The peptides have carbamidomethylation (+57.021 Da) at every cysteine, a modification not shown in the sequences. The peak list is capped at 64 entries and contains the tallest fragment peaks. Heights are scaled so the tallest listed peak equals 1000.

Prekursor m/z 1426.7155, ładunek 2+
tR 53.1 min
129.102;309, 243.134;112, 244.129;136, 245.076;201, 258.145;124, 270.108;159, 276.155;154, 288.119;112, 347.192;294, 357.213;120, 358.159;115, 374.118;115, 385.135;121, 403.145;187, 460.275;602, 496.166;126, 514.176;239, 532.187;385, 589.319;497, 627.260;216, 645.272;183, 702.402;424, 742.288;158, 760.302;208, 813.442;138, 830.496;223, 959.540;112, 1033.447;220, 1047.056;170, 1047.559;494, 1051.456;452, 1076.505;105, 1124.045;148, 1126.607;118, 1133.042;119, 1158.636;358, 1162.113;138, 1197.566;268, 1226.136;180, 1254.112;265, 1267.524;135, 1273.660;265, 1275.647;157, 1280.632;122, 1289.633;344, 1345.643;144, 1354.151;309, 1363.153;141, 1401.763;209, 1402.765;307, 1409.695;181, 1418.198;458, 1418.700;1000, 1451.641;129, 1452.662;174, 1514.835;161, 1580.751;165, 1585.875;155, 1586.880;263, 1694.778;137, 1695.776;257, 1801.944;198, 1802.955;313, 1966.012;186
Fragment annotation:
129.10 y1-H2O
243.13 int EL
244.13 int DK
245.08 int ED
258.15 y2-H2O
270.11 b3-H2O
276.16 y2
288.12 b3
347.19 y3
357.21 int LDK
358.16 int DEL
374.12 int EDE
385.14 b4-H2O
403.15 b4
460.28 y4
514.18 b5-H2O
532.19 b5
589.32 y5
627.26 b6-H2O
645.27 b6
702.40 y6
742.29 b7-H2O
760.30 b7
830.50 y7
959.54 y8
1033.45 b9-H2O
1047.06 y18++
1051.46 b9
1158.64 y10
1267.52 b11
1273.66 y11
1401.76 y12
1402.77 y12 iso1
1418.20 parent-NH3++
1418.70 parent-NH3++ iso1
1451.64 b13
1514.84 y13
1585.88 y14
1586.88 y14 iso1
1694.78 b15
1695.78 b15 iso1
1801.94 y16
1802.96 y16 iso1
Peptide call: GTEDELDKYSEALKDAQEKLELAEK
Confidence in the match: 0.99
Modifications: none; Calculated monoisotopic mass: 2851.3975 Da; Mass error: +6.6 ppm; Share of listed intensity explained: 73%; Neutral mass: 2851.416 Da; Residues whose order the peaks leave open: G1-E3, K8-Y9, S10-E11, A16-Q17, E24-K25

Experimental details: The sample was taken from Homo sapiens. Conditions of this sample: clinical group: histologically normal; time: fetal; material: heart; extract: basic reversed-phase peptide fractionation; method: basic reversed-phase fractionation, LTQ Orbitrap Elite; fraction: 21. Cleavage enzyme: trypsin. How were the ions fragmented? By HCD.